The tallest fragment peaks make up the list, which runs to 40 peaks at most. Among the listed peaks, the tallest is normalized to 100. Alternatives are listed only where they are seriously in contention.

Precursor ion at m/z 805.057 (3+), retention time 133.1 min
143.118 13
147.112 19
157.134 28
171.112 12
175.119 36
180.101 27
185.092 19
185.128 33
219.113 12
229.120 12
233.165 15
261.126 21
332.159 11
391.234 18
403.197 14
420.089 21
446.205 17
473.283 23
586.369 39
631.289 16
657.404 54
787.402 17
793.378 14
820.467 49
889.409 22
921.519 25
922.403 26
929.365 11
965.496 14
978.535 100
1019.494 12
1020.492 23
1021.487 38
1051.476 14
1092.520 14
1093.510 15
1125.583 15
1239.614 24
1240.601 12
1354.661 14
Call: IM(+15.99)NAGQEEGIDNFGTYALNALR
Chance of being right: 0.99
Close rivals: none
Elemental formula: C103H161N29O36S
Share of listed intensity explained: 55%
Backbone bonds with an ion: 11 of 21
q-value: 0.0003
From protein: Dimethylglycine dehydrogenase, mitochondrial (Dmgdh, Q63342)
Residues: 691-712
Taxon: Rattus norvegicus
Observed mass: 2412.149 Da
Peak annotations: 175.119: y1; 473.283: y4; 586.369: y5; 657.404: y6; 820.467: y7; 921.519: y8; 978.535: y9; 1354.661: y12; 261.126: b2; 446.205: b4; 631.289: b6; 929.365: b9-NH3; 143.118: internal GI-CO; 157.134: internal AL-CO; 171.112: internal GI; 185.128: internal AL; 229.120: internal ID

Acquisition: Species of origin: Rattus norvegicus. The sample: strain: Sprague-Dawley; material: liver; treatment: disulfiram; dose: 100 mg/kg body weight; medium: standard diet; time: 12 weeks. Proteins were cut into peptides with trypsin. Acquisition details: instrument Q Exactive, fragmentation HCD.